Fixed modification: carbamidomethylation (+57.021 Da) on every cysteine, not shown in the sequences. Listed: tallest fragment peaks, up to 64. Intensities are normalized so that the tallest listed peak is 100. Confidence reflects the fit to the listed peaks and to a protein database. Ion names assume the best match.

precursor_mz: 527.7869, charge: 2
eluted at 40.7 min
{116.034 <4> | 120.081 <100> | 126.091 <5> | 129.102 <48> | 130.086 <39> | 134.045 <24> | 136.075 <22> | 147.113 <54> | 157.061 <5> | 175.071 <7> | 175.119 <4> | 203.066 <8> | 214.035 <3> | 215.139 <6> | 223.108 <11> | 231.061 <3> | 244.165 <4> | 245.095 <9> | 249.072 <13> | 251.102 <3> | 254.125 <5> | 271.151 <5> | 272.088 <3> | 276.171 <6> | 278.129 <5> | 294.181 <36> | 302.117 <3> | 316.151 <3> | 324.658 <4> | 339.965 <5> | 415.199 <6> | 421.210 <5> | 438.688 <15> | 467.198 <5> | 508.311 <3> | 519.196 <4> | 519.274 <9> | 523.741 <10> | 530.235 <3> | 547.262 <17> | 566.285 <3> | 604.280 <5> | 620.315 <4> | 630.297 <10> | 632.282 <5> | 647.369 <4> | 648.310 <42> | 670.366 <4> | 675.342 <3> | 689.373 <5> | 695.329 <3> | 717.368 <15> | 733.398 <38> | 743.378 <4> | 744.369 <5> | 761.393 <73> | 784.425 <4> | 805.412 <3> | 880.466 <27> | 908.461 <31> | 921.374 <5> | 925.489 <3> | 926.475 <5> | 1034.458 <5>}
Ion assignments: 147.113 [y1]; 294.181 [y2]; 508.311 [y4]; 784.425 [y6]; 271.151 [b2]; 547.262 [b4]; 648.310 [b5]; 324.658 [b5^2]; 761.393 [b6]; 908.461 [b7]; 129.102 [y1-18]; 130.086 [y1-17]; 276.171 [y2-18]; 254.125 [b2-17]; 530.235 [b4-17]; 630.297 [b5-18]; 743.378 [b6-18]; 744.369 [b6-17]; 620.315 [a5]; 733.398 [a6]; 880.466 [a7]; 519.274 [p-17^2]; 215.139 [int. TL]; 120.081 [imm F]
Putative peptide: NRFETLFK (98%)
PTMs: none
Molecular formula: C49H75N13O13
Calculated mass: 1053.5607 Da
Error: -1.4 ppm
Matched intensity: 69%
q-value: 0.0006
Measured neutral mass: 1053.559 Da
Cleavage: one end was not made by the enzyme

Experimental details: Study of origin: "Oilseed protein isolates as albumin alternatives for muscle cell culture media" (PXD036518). Experimental condition: organism: Glycine max; material: soybean protein isolate; extract: alkaline extraction, acid precipitation, soluble at pH 7.2, ultrafiltration 3 kDa. Protein digestion was performed with trypsin. Spectra were recorded on Orbitrap Exploris 480 using HCD fragmentation.